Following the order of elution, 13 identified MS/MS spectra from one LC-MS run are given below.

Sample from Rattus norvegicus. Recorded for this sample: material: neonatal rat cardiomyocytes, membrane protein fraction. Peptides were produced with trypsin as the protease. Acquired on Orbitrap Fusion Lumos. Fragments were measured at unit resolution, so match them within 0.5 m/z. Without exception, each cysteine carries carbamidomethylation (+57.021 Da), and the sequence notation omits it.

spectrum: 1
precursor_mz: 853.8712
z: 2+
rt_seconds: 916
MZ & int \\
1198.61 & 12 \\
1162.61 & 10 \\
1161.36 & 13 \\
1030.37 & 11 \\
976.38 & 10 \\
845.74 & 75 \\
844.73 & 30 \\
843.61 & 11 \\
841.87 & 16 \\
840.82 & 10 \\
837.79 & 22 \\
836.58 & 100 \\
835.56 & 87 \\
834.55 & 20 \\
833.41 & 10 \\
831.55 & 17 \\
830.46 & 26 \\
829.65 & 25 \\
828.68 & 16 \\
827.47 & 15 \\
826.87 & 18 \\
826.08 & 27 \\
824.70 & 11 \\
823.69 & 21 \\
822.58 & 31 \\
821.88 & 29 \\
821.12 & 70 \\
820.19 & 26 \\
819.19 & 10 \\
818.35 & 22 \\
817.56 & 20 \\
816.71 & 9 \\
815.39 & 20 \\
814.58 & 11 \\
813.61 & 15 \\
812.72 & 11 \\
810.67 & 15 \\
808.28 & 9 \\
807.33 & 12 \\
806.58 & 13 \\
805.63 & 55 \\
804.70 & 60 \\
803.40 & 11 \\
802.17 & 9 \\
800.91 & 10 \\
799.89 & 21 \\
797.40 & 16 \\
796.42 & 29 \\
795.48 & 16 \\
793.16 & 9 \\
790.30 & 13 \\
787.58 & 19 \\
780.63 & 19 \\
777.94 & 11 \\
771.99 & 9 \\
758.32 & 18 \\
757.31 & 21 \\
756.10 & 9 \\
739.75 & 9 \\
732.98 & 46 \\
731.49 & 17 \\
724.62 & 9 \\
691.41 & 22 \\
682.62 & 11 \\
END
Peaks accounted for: 731.49 y7; 732.98 y14²⁺; 844.73 precursor-H2O²⁺; 845.74 precursor-NH3²⁺; 976.38 b9; 1161.36 y11
Peptide call: LETSDGDEEGNAEVNK (90%)
Taxon: Rattus norvegicus

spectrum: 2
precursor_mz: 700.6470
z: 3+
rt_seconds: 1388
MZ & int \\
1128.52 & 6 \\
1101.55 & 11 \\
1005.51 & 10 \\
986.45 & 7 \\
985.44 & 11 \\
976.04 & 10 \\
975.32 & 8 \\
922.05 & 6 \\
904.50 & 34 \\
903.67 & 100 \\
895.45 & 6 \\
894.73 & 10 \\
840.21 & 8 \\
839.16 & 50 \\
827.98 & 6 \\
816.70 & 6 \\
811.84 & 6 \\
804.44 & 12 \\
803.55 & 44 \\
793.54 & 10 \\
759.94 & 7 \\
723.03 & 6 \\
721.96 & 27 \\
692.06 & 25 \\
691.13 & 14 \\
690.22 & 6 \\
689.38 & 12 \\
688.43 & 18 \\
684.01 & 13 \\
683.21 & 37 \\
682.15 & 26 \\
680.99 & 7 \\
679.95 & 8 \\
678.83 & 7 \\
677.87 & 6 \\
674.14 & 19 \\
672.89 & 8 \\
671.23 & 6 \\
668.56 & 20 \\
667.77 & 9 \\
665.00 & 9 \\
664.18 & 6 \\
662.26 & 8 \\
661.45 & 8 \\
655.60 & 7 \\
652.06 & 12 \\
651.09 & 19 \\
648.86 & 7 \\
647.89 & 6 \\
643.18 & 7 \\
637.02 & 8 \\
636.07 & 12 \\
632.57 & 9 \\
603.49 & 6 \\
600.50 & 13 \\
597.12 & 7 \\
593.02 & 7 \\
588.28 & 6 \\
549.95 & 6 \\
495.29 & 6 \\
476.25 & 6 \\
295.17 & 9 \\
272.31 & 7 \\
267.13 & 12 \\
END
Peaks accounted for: 267.13 a2; 295.17 b2; 495.29 b4; 549.95 y9²⁺; 600.50 y10²⁺ or y4; 636.07 b11²⁺; 665.00 y11²⁺; 677.87 b12-H2O²⁺; 721.96 y12²⁺; 803.55 y13²⁺; 839.16 y14²⁺; 903.67 y15²⁺
Peptide call: FFEAYNETPDGTQCHRK (90%)
Taxon: Rattus norvegicus

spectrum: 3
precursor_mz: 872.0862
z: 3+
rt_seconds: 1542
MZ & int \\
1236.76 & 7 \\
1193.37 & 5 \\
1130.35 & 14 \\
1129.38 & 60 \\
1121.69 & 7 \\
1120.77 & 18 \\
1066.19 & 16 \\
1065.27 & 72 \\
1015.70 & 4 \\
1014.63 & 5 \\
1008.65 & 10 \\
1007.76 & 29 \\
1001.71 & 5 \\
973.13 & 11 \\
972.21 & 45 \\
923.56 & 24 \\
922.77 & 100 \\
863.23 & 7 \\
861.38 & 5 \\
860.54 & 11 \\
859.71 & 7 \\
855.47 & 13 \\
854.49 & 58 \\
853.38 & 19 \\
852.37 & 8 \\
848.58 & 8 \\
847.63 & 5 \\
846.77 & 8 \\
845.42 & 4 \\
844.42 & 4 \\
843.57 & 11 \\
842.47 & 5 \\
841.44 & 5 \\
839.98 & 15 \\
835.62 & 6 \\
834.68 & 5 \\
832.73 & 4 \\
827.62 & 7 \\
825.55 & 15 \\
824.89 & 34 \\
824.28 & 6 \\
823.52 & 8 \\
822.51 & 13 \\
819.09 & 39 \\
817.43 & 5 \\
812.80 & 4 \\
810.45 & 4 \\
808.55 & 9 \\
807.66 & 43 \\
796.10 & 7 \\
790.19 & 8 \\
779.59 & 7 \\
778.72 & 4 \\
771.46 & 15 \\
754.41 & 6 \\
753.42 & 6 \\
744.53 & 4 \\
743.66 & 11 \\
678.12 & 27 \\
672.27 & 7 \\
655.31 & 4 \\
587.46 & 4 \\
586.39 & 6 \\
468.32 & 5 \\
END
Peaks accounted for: 586.39 y6; 655.31 b7-NH3; 672.27 b7; 678.12 y14²⁺; 743.66 y15²⁺; 754.41 b8-NH3; 771.46 b8; 807.66 y17²⁺; 824.89 y25³⁺; 854.49 b9-H2O; 855.47 b9-H2O 13C; 922.77 y19²⁺; 972.21 y20²⁺; 1007.76 y21²⁺; 1014.63 y10; 1065.27 y22²⁺; 1129.38 y23²⁺ or b12; 1236.76 y25²⁺
Peptide call: AASQQDAVTEGAMPAATGKDQPPSTGK (90%)
Taxon: Rattus norvegicus

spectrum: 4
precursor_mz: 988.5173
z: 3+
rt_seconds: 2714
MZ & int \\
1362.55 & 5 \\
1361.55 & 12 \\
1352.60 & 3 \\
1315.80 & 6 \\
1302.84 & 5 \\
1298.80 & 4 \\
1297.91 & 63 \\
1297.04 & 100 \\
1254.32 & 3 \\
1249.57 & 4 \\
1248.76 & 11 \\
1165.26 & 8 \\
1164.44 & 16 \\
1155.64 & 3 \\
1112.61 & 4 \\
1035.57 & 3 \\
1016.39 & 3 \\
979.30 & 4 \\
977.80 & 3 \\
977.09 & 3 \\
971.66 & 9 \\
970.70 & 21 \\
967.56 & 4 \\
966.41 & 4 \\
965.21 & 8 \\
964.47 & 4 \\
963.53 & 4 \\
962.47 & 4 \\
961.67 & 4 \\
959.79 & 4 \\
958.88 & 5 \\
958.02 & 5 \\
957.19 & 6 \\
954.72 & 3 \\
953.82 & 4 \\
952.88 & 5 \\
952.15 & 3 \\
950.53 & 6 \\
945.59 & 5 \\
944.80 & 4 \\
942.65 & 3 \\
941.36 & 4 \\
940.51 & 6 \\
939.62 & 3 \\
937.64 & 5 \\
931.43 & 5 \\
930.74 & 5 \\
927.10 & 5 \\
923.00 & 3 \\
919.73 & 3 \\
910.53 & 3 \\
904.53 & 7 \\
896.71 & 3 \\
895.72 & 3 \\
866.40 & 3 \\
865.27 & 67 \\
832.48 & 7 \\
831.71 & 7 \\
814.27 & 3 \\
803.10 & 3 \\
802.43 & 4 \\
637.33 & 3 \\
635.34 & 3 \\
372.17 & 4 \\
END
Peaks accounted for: 372.17 b3; 637.33 b6; 865.27 y25³⁺; 952.15 y18²⁺; 970.70 y9; 971.66 y9 13C; 1164.44 y22²⁺; 1297.04 y25²⁺; 1302.84 b12; 1361.55 y26²⁺
Peptide call: NQEPPAPAQQLQPQPAAVQGLEPARAEK (90%)
Taxon: Rattus norvegicus

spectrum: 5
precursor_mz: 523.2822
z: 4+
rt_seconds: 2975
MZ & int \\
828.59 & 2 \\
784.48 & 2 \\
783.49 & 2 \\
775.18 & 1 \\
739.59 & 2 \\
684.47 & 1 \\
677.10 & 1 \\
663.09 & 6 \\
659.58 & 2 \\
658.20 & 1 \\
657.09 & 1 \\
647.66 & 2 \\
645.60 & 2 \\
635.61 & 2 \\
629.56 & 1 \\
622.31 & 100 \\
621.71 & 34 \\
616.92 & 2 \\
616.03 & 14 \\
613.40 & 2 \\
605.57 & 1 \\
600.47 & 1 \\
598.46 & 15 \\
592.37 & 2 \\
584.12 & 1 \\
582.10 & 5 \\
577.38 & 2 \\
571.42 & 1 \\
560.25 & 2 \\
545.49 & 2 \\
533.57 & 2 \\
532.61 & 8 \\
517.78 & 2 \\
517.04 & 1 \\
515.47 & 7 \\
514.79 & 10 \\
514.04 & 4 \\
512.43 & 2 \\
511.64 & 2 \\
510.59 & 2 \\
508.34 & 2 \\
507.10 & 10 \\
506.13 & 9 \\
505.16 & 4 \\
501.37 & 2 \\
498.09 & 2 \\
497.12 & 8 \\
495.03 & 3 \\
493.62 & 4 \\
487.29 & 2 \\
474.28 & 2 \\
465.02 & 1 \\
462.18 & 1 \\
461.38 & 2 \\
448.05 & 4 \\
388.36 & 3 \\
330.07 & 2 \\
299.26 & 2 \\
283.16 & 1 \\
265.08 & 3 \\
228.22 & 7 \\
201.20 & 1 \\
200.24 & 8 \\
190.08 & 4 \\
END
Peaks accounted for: 200.24 a2; 228.22 b2; 506.13 b10-NH3²⁺; 582.10 y11²⁺; 598.46 y17³⁺; 616.03 y18-H2O³⁺ or y18-NH3³⁺; 621.71 y18³⁺; 739.59 y14²⁺
Peptide call: NLADKAPSMVAAAVTYSKPR (99%)
Taxon: Rattus norvegicus

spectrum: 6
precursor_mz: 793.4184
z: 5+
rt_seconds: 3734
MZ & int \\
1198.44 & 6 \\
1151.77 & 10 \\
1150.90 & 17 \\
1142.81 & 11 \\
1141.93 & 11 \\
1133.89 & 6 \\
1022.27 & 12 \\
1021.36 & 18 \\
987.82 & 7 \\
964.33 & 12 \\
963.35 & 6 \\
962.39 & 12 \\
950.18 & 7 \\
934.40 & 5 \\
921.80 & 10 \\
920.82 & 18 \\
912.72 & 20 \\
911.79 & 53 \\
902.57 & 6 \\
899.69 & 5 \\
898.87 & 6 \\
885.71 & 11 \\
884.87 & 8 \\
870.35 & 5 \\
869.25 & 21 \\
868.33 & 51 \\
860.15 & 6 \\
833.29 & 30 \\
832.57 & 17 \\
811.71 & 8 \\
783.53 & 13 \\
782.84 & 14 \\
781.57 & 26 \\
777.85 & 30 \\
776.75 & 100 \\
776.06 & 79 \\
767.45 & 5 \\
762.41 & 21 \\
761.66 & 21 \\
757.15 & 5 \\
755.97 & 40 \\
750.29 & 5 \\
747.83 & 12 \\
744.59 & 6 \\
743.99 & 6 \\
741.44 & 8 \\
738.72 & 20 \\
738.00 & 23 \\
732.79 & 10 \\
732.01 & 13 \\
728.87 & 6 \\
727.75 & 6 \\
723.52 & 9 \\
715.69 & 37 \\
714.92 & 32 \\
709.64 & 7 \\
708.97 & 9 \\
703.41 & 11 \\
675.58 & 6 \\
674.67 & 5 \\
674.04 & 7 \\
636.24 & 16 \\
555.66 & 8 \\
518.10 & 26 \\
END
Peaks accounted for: 714.92 b19³⁺; 744.59 y6; 776.06 y14²⁺; 781.57 y22³⁺; 832.57 y15²⁺; 868.33 y16²⁺; 911.79 y17²⁺; 962.39 y18²⁺; 964.33 b17²⁺; 1021.36 b18²⁺ or y28-H2O³⁺; 1150.90 b21²⁺
Peptide call: VLKEVESVTPEHCIFASNTSALPINQIAAVSQRPEK (90%)
Taxon: Rattus norvegicus

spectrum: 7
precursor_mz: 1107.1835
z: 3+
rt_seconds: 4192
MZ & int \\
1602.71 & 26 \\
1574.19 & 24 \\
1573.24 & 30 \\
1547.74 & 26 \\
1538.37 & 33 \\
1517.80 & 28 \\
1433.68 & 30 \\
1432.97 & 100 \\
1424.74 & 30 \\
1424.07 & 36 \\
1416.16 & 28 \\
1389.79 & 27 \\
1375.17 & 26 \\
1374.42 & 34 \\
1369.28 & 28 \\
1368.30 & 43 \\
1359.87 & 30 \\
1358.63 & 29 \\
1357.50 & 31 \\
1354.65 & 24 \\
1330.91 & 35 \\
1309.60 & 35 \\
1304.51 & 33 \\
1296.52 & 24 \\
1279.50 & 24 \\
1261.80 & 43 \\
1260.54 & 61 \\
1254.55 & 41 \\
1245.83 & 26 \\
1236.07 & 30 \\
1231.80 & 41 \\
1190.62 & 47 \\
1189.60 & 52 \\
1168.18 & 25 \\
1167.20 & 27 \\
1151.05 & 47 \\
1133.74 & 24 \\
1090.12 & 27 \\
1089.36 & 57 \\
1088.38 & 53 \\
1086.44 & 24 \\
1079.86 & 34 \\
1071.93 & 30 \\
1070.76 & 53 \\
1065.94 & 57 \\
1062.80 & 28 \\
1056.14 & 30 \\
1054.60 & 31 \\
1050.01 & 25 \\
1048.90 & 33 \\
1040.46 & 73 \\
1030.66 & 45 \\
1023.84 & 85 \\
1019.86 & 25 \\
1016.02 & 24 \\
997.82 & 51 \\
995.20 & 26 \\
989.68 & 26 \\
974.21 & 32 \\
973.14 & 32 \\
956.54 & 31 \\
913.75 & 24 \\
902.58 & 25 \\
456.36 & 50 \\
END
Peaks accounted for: 456.36 y4; 1030.66 b19²⁺; 1065.94 b20²⁺; 1189.60 y10; 1190.62 y10 13C; 1254.55 y23²⁺; 1260.54 y11; 1304.51 b24²⁺; 1368.30 y25²⁺ or b25²⁺; 1374.42 b12; 1389.79 y12; 1432.97 b26²⁺; 1517.80 y14; 1573.24 b29²⁺
Peptide call: QRDQGEVGMEDEPFALGAEASNFQQEPIAR (90%)
Taxon: Rattus norvegicus

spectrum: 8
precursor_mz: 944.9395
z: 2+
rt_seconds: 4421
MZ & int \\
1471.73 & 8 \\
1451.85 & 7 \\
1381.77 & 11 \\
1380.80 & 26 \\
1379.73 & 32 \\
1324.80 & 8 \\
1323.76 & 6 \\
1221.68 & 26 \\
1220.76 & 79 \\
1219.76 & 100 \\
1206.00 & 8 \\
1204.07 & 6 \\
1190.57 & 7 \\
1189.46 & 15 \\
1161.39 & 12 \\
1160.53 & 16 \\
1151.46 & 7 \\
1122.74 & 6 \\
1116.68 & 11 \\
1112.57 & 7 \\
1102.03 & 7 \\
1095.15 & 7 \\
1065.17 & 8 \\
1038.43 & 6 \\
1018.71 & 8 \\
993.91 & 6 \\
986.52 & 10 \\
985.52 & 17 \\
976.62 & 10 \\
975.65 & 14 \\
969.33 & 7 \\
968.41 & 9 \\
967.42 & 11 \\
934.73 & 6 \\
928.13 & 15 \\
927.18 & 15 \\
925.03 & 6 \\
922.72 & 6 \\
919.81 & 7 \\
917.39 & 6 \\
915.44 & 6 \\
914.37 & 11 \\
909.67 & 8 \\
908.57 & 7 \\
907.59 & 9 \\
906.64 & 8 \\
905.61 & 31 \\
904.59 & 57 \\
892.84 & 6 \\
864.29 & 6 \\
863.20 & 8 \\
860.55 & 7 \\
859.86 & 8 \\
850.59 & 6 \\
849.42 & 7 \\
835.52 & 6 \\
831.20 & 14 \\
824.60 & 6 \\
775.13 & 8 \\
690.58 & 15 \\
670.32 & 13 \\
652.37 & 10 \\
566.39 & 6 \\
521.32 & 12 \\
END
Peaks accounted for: 566.39 y6; 652.37 b6-H2O; 670.32 b6; 690.58 y13²⁺; 904.59 y9; 905.61 y9 13C; 914.37 b8; 915.44 b8 13C; 967.42 b9-H2O; 975.65 y10; 976.62 y10 13C; 985.52 b9; 986.52 b9 13C; 1122.74 y11; 1219.76 y12; 1220.76 y12 13C; 1323.76 b12; 1379.73 y13; 1380.80 y13 13C
Peptide call: YGMSACPFAPQLFGSAGK (90%)
Taxon: Rattus norvegicus

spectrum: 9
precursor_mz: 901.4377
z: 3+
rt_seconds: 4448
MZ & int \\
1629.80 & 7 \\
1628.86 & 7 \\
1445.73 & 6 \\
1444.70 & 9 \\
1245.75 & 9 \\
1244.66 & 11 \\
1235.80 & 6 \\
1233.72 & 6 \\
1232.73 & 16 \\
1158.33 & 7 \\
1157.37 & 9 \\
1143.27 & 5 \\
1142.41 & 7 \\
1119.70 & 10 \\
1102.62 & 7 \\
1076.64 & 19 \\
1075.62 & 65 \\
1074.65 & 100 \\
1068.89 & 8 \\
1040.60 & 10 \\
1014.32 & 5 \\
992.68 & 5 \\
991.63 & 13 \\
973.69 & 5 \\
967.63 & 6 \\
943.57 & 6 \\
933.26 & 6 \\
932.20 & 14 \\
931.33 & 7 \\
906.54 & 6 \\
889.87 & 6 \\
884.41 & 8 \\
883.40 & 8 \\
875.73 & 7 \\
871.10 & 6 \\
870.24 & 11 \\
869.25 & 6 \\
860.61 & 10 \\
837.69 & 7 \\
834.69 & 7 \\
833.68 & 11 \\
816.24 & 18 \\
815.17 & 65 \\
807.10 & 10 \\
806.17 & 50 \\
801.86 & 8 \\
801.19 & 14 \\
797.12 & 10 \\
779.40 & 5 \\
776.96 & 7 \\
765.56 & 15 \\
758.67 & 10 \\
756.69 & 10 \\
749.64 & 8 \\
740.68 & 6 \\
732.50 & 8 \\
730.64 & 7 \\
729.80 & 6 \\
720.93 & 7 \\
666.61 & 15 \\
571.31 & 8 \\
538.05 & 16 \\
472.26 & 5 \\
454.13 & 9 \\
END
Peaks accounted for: 454.13 y7²⁺; 538.05 y9²⁺; 720.93 b14-H2O²⁺; 729.80 b14²⁺; 758.67 b15²⁺; 779.40 b8; 806.17 b16-H2O²⁺; 815.17 b16²⁺; 889.87 b18-H2O²⁺; 906.54 y7; 1074.65 y9; 1075.62 y9 13C; 1244.66 y11; 1245.75 y11 13C; 1628.86 b16; 1629.80 b16 13C
Peptide call: LHEGAAVTMTCASEGLPAPEIFWSK (90%)
Taxon: Rattus norvegicus

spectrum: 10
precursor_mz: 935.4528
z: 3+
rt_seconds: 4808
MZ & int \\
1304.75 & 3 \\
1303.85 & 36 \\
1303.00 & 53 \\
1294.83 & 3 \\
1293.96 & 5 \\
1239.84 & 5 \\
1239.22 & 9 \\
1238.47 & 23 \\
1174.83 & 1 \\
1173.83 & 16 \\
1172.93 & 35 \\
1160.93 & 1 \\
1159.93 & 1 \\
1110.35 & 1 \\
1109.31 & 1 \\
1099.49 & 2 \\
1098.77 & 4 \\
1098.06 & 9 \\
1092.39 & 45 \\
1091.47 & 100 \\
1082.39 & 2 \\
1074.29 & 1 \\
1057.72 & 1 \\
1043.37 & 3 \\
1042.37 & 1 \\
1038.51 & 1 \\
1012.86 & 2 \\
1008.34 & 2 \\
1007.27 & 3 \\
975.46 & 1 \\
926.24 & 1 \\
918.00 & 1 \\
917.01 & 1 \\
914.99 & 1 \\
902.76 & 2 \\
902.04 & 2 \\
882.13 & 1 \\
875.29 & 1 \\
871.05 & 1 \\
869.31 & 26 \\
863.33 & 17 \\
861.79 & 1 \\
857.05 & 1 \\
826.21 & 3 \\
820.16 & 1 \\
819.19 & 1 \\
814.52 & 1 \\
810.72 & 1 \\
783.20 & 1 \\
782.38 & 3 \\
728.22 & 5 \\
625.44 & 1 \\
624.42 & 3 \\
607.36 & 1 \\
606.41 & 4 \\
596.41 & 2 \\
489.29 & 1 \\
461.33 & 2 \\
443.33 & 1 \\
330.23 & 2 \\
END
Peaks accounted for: 330.23 b3; 461.33 b4; 606.41 b5-H2O; 607.36 b5-H2O 13C; 624.42 b5; 625.44 b5 13C; 782.38 y19³⁺; 902.04 y22³⁺; 1007.27 y16²⁺; 1091.47 y18²⁺; 1172.93 y19²⁺; 1238.47 y20²⁺; 1303.00 y21²⁺
Peptide call: TVEMYPAYTEEELKRFEEELAAR (90%)
Taxon: Rattus norvegicus

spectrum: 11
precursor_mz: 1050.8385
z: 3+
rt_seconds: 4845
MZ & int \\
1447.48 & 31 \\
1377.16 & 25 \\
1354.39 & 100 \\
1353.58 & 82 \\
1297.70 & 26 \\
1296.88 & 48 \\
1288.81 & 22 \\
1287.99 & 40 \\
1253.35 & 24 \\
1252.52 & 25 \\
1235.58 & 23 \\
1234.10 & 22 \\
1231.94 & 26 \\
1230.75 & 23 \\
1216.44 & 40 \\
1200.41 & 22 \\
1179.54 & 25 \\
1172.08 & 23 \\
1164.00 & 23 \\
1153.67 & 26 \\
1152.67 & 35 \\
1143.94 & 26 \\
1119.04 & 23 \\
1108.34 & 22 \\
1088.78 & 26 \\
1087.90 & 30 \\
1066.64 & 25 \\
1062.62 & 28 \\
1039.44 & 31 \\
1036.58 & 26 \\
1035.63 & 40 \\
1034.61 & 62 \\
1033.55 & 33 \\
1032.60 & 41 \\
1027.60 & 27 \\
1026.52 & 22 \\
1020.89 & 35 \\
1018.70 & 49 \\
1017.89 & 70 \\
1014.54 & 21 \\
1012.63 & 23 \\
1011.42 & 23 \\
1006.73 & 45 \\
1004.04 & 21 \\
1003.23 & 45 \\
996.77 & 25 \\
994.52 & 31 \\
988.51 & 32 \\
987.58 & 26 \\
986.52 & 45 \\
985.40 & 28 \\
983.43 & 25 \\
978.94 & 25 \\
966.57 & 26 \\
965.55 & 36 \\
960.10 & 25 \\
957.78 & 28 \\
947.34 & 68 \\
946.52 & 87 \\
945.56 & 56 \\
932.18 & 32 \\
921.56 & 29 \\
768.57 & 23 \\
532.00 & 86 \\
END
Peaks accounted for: 532.00 y9²⁺; 768.57 y13²⁺ or y20³⁺; 932.18 y16²⁺; 946.52 y24³⁺; 965.55 y8; 966.57 y8 13C; 1062.62 y9; 1087.90 y19²⁺; 1216.44 y21²⁺; 1296.88 b24²⁺; 1353.58 y23²⁺; 1447.48 y25²⁺
Peptide call: GSLGMNCQQALQTLIQETDPGADYRIDR (90%)
Taxon: Rattus norvegicus

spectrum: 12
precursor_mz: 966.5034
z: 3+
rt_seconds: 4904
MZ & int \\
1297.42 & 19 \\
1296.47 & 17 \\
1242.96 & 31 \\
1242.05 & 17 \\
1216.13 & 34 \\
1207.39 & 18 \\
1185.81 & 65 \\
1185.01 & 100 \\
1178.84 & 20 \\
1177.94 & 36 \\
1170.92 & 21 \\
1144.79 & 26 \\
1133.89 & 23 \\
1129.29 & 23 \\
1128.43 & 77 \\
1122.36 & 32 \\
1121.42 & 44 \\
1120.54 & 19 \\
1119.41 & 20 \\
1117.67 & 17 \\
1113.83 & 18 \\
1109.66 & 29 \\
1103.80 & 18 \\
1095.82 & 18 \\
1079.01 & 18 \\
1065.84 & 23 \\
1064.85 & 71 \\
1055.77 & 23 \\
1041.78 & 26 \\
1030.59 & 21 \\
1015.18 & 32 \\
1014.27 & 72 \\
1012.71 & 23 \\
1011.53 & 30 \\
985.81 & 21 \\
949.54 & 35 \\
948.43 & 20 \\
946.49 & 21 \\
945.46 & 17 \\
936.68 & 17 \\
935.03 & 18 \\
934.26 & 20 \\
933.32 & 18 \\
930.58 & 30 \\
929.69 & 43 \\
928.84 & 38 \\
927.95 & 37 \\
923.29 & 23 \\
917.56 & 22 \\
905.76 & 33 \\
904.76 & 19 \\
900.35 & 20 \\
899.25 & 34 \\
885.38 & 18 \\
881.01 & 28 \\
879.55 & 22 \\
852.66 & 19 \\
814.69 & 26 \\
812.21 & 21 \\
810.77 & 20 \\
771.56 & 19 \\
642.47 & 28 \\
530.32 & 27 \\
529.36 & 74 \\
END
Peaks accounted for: 812.21 y13²⁺; 885.38 y14²⁺; 985.81 y16²⁺; 1014.27 y17²⁺; 1041.78 b10; 1064.85 y18²⁺; 1121.42 y19²⁺; 1177.94 y20²⁺; 1185.01 b21²⁺
Peptide call: VTDVELITGLSFYQDRQESVSELLR (90%)
Taxon: Rattus norvegicus

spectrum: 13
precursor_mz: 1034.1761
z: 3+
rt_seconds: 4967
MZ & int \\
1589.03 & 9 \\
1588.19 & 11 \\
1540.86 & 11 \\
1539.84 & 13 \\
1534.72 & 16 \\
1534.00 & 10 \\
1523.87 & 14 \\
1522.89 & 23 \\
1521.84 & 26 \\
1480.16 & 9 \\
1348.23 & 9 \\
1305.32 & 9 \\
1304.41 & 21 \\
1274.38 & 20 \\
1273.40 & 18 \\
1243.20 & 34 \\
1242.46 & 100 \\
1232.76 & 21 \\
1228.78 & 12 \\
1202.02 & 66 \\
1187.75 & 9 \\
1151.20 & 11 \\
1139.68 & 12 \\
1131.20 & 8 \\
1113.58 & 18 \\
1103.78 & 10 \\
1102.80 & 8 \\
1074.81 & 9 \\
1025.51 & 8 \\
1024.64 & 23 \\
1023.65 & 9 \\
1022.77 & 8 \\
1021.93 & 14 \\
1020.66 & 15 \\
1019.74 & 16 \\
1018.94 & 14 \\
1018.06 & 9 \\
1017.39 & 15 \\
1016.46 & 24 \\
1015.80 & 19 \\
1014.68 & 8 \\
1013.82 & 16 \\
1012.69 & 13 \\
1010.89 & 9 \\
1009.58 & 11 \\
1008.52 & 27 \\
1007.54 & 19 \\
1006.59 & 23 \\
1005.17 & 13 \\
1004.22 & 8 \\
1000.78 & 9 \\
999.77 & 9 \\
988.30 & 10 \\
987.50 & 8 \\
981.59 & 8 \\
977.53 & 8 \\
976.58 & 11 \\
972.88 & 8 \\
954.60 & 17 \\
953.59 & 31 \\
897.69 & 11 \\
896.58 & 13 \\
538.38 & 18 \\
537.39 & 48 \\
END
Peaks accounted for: 896.58 y8; 953.59 y9; 954.60 y9 13C; 981.59 b19²⁺; 1074.81 b21²⁺; 1139.68 y11; 1242.46 y25²⁺; 1304.41 b26²⁺
Peptide call: MVKEETAEALAAGVDIGEFSVGGMDVSLFK (90%)